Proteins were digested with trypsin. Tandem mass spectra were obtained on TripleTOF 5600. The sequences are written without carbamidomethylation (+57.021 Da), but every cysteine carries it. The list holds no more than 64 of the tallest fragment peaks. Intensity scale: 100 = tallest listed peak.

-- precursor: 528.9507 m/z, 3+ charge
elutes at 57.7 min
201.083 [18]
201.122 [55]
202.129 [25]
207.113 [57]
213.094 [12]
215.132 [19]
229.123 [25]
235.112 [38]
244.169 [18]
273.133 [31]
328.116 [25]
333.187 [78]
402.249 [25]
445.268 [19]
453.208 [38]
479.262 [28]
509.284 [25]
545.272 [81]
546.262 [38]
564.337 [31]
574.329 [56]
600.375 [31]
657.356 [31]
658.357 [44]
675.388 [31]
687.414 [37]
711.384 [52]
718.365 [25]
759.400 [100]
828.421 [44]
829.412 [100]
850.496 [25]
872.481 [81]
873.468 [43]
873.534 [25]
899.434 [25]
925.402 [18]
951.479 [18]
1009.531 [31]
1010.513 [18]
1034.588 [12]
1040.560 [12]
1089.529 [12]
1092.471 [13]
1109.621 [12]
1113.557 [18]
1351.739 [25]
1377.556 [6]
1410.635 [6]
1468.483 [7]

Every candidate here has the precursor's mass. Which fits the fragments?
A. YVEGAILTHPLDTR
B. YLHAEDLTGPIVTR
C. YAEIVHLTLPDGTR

The answer is C.

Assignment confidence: firm
Peak identities:
* 333.187 = y3 +GTR
* 545.272 = y5 +PD
* 273.133 = y5(2+)
* 658.357 = y6 +L
* 759.400 = y7 +T
* 872.481 = y8 +L
* 1009.531 = y9 +H
* 711.384 = y13(2+)
* 235.112 = b2 +YA
* 1040.560 = b9
* 207.113 = a2
* 479.262 = int(EIVH)